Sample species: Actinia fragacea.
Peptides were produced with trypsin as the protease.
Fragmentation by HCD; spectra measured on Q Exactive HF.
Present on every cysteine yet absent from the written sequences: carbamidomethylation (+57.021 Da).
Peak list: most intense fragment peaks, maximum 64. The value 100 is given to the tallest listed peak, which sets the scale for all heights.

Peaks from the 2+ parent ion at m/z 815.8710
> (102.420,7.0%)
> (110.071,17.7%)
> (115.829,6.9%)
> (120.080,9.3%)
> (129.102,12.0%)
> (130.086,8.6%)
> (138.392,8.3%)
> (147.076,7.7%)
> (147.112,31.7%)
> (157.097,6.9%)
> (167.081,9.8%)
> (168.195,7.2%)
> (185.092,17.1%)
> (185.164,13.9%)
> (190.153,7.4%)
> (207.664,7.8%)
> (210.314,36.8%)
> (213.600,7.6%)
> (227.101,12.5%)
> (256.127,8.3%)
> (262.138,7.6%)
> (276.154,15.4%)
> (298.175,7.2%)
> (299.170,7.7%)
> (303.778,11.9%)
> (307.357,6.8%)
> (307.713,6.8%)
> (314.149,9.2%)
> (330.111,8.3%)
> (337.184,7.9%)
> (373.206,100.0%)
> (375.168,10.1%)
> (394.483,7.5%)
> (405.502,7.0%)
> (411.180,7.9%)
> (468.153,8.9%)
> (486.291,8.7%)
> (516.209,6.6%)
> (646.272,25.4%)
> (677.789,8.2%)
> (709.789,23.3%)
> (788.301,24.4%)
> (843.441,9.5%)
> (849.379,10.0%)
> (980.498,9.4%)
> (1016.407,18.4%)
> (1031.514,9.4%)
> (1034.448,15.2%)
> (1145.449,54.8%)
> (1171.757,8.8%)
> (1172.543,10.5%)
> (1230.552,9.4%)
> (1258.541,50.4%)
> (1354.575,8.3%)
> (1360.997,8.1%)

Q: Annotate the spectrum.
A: 147.11 is y1 | 276.15 is y2 | 373.21 is y3 | 486.29 is y4 | 843.44 is y7 | 980.50 is y8 | 330.11 is b3 | 788.30 is b7 | 1016.41 is b9 | 1145.45 is b10 | 1258.54 is b11 | 129.10 is y1-H2O | 130.09 is y1-NH3 | 227.10 is internal PE | 110.07 is imm H | 120.08 is imm F

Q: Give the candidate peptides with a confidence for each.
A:
* [-17.0265]-QMSSSFHLDEIPEK (confidence 0.99)

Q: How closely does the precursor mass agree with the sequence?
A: Since the calculated m/z is 815.8745, the error works out to -4.3 ppm.

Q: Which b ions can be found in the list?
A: b3, b7, b9, b10 and b11.

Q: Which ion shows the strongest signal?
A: Assignment for m/z 373.206: y3, i.e. the last 3 residues (PEK), charge 1+.